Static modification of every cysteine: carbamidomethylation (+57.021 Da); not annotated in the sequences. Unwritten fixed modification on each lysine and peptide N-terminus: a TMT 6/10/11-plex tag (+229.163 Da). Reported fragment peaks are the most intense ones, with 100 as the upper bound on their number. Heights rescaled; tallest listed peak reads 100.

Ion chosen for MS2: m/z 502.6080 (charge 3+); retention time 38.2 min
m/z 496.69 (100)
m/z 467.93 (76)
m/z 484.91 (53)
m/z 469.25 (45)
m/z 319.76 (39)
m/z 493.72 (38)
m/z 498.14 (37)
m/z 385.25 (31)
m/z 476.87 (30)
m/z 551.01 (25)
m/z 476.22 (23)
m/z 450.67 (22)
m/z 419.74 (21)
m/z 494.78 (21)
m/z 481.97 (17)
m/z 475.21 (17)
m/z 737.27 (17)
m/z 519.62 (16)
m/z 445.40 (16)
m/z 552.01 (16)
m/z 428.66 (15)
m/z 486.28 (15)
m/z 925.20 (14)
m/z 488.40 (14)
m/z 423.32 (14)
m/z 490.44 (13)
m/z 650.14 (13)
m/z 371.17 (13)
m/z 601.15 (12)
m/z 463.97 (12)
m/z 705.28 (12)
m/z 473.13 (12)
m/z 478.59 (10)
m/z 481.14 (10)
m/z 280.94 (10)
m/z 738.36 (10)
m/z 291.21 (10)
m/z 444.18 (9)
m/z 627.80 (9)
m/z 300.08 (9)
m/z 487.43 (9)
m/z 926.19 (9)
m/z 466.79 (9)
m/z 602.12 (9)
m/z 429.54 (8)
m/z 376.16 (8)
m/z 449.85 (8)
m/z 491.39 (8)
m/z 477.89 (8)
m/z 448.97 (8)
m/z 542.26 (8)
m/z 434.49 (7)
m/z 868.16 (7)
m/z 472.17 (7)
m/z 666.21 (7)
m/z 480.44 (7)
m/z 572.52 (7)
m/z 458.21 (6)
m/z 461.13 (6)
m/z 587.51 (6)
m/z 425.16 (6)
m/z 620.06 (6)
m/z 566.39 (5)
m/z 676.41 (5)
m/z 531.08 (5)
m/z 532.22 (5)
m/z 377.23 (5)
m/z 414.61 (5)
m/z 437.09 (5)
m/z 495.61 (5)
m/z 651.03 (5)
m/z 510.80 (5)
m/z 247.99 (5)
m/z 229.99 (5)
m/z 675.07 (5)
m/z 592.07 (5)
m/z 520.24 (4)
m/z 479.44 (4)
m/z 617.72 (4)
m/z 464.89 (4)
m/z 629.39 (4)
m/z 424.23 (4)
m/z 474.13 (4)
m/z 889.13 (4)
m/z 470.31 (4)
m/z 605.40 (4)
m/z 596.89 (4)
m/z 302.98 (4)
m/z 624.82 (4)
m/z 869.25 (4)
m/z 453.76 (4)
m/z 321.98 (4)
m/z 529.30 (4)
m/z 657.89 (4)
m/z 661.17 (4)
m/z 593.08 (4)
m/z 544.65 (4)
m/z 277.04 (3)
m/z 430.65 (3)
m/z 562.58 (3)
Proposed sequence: THIGMSVQTFR, probability 99%
PTMs: only the fixed ones; Chemical formula: C63[13C]4H109N18[15N]O18S; Theoretical neutral mass: 1504.8023 Da; Matched intensity: 39%; Backbone bonds with an ion: 7 of 10; Protein: Mitochondrial 10-formyltetrahydrofolate dehydrogenase (Aldh1l2, Q8K009); Location: 542-552; Species: Mus musculus; Precursor neutral mass: 1504.802 Da
Peak assignments:
mz,ion
291.21,b3(2+)
302.98,a1
319.76,b4(2+)
321.98,y2
376.16,b5-H2O(2+)
385.25,b5(2+)
419.74,b6-H2O(2+)
428.66,b6(2+)
467.93,b2
469.25,b7-H2O(2+)
496.69,precursor-H2O(3+)
519.62,y9(2+)
551.01,y4
650.14,y5
651.03,y5 M+1
737.27,y6
738.36,y6 M+1
868.16,y7
869.25,y7 M+1
925.20,y8
926.19,y8 M+1

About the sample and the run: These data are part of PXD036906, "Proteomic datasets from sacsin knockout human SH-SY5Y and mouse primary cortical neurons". The sample originates from Mus musculus. Proteolysis: trypsin. Fragment ions were generated by CID. The fragment scans are low resolution (about ±0.5 m/z).